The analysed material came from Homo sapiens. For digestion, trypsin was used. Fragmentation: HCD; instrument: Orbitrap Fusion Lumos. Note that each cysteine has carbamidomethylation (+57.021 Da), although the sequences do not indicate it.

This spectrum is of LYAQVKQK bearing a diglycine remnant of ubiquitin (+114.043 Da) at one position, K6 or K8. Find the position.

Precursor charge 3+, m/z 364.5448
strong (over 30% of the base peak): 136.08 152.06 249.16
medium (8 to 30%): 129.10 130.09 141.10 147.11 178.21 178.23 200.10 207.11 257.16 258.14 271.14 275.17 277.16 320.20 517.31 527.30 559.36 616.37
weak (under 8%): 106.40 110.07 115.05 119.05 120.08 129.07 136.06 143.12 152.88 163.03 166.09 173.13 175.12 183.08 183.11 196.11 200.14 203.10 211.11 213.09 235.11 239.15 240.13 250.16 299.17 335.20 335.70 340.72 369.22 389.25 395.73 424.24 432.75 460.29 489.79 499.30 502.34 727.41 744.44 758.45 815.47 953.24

Site assignment: K6 (LYAQVK[GG]QK). The evidence from y1 at 147.11 and y2 at 275.17 fits K6 and not K8.

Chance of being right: 99%
Peak annotations:
147.11,y1
275.17,y2
517.31,y3
616.37,y4
744.44,y5
815.47,y6
277.16,b2
129.10,y1-18
130.09,y1-17
257.16,y2-18
258.14,y2-17
499.30,y3-18
727.41,y5-17
249.16,a2
320.20,a3
299.17,AQV internal
136.08,immonium Y